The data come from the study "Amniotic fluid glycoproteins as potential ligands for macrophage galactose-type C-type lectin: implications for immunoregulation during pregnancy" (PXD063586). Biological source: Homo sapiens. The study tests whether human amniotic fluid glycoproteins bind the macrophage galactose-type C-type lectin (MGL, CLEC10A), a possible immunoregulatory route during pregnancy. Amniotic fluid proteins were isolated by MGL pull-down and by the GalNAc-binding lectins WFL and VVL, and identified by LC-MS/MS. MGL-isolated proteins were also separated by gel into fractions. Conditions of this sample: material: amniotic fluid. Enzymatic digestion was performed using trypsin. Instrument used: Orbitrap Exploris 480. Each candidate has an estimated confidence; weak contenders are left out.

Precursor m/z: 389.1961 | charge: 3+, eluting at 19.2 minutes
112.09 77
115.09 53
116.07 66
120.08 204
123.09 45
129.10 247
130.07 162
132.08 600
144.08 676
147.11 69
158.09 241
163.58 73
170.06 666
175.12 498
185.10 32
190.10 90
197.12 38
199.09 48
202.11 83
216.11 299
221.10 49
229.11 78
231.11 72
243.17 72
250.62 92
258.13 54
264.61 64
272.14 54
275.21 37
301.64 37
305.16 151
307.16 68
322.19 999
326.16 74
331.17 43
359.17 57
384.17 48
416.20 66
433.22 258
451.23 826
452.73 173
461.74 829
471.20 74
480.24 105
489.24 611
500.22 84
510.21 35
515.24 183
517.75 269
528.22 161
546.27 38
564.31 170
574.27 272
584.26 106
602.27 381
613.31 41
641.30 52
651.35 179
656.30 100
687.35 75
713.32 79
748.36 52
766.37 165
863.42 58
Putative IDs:
1. [Carbamidomethyl]-WRDSLEFR (0.90)
Modifications: carbamidomethylation on the N-terminus
Chemical formula: C52H76N16O15
Theoretical neutral mass: 1164.5676 Da
Precursor error: -1.0 ppm
Bond coverage: 7 of 7
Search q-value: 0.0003
From protein: Alpha-1-antichymotrypsin (SERPINA3, P01011)
Position in protein: 299-306
Species: Homo sapiens
Measured neutral mass: 1164.566 Da
Ion assignments: 175.12 = y1 | 322.19 = y2 | 451.23 = y3 | 564.31 = y4 | 651.35 = y5 | 766.37 = y6 | 461.74 = y7++ | 515.24 = b3 | 602.27 = b4 | 301.64 = b4++ | 158.09 = y1-NH3 | 305.16 = y2-NH3 | 433.22 = y3-H2O | 748.36 = y6-H2O | 584.26 = b4-H2O | 216.11 = a1 | 574.27 = a4 | 272.14 = int(RD) | 359.17 = int(RDS) | 112.09 = imm R-NH3 | 120.08 = imm F